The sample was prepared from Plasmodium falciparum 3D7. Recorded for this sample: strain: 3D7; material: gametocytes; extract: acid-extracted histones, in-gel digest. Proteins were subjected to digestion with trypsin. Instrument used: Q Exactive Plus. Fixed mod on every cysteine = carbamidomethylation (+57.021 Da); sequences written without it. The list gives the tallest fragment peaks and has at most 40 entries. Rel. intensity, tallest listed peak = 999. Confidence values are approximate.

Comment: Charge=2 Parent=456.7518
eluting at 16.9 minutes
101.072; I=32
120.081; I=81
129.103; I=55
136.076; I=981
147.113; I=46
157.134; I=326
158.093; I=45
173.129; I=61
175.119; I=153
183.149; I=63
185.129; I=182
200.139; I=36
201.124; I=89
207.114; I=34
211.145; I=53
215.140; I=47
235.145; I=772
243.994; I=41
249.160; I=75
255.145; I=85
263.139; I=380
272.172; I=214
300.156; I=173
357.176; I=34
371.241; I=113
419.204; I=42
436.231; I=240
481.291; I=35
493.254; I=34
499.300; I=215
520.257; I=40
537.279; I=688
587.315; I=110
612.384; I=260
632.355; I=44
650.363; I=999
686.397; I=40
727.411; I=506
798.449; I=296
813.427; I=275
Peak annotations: 175.119 (y1); 436.231 (y4); 537.279 (y5); 650.363 (y6); 813.427 (y7); 263.139 (b2); 158.093 (y1-NH3); 419.204 (y4-NH3); 520.257 (y5-NH3); 632.355 (y6-H2O); 235.145 (a2); 215.140 (int. IT); 120.081 (F immonium); 136.076 (Y immonium)
Proposed sequence: VYITGGFR
Estimated probability: 0.99
Other possibilities: n/a
Modifications: none
Chemical formula: C43H65N11O11
Monoisotopic mass: 911.4865 Da
Mass error: +2.8 ppm
Bonds covered: 5 of 7
Protein match: Regulator of chromosome condensation, putative (PF3D7_0711500, C0H4M6)
Position in protein: 118-125
Order not shown by the fragments: G5-F7